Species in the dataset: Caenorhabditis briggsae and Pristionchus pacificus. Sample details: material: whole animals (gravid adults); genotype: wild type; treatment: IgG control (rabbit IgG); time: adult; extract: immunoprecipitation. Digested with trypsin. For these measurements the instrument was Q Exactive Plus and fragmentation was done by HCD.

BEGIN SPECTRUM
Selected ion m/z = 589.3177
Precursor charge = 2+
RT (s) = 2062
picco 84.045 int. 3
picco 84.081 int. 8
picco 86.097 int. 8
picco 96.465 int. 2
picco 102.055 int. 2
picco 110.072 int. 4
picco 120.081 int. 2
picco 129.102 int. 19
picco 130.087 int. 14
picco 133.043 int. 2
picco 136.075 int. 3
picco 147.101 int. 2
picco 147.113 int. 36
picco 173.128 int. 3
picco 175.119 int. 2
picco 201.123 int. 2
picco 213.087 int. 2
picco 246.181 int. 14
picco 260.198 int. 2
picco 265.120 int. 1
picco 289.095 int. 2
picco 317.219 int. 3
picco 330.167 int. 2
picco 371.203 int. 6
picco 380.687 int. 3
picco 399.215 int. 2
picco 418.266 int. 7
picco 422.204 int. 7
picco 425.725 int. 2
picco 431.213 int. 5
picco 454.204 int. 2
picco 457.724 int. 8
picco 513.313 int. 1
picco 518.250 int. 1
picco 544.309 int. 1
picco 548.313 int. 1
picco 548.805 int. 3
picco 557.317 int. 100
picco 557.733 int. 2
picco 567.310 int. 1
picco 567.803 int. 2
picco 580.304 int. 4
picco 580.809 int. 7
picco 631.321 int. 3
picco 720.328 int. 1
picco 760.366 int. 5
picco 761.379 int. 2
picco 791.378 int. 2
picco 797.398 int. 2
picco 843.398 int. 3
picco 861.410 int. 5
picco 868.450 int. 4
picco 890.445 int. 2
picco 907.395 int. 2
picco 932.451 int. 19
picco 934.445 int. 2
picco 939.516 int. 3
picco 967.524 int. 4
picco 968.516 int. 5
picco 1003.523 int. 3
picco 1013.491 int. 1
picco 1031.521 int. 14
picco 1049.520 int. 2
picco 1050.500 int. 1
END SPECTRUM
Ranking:
- RVDM(+15.99)IETAVK [near certain]
Chemical formula: C49H88N14O17S
Calculated monoisotopic mass: 1176.6173 Da
Precursor mass error: +3.0 ppm
Share of listed intensity explained: 80%
Cleavages seen: 6 of 9
Protein match: Rpn-2 (WBGene00106958, A0A454XI76)
Location: 179-188
Organism: Pristionchus pacificus
Observed mass: 1176.621 Da
Order not fixed by the main ion series: R1-D3, M4-I5
Fragment matches:
- 557.317: prec-CH4SO++
- 147.113: y1
- 932.451: b8
- 129.102: y1-H2O
- 130.087: y1-NH3
- 1031.521: b9
- 246.181: y2
- 84.081: immonium K-NH3
- 457.724: b8-H2O++
- 86.097: immonium L/I
- 580.809: prec-NH3++
- 422.204: b7-H2O++
- 418.266: y4
- 371.203: b3
- 760.366: b6
- 431.213: b7++
- 861.410: b7
- 967.524: b9-CH4SO
- 868.450: b8-CH4SO
- 380.687: b6++
- 1003.523: a9
- 317.219: y3
- 843.398: b7-H2O
- 631.321: b5
- 84.045: immonium E-H2O
- 102.055: immonium E